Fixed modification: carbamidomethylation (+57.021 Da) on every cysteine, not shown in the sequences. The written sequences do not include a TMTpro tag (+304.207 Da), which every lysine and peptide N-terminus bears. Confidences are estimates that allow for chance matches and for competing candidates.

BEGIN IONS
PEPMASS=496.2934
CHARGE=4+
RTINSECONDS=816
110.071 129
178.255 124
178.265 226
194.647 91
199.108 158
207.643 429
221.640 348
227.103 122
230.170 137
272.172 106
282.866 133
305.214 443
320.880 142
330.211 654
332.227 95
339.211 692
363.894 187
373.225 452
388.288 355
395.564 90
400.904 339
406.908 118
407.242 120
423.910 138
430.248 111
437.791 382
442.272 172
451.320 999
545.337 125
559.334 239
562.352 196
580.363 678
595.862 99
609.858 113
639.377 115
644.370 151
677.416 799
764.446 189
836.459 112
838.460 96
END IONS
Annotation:
m/z 451.320: y_1 +K
m/z 580.363: y_2 +E
m/z 677.416: y_3 +P
m/z 339.211: y_3++
m/z 764.446: y_4 +S
m/z 442.272: b_1 +H
m/z 221.640: b_1++
m/z 437.791: b_2++ +K
m/z 330.211: b_3+++ +N
m/z 559.334: b_4++ +E
m/z 373.225: b_4+++
m/z 609.858: b_5++ +T
m/z 406.908: b_5+++
m/z 562.352: y_2-H2O
m/z 644.370: b_6-H2O++
m/z 199.108: int(PE-CO)
m/z 227.103: int(PE)
m/z 110.071: Imm-H
m/z 305.214: intact tag
m/z 407.242: b_5+++ iso1
Possible identities: {"HKNETSPEK": "99%"}
Error: +1.5 ppm
Intensity explained: 69%
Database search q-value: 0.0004
Protein: Complex III assembly factor LYRM7 (Lyrm7, Q9DA03)
Measured neutral mass: 1981.144 Da

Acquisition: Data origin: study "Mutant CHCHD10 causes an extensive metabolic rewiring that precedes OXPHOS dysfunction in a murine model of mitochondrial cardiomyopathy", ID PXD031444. Sample source (organism): Mus musculus. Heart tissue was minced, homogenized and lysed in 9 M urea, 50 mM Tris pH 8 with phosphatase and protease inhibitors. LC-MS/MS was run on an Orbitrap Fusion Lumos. Recorded for this sample: material: heart. Proteins were digested with trypsin. Tandem mass spectra were obtained on Orbitrap Fusion Lumos by means of HCD fragmentation.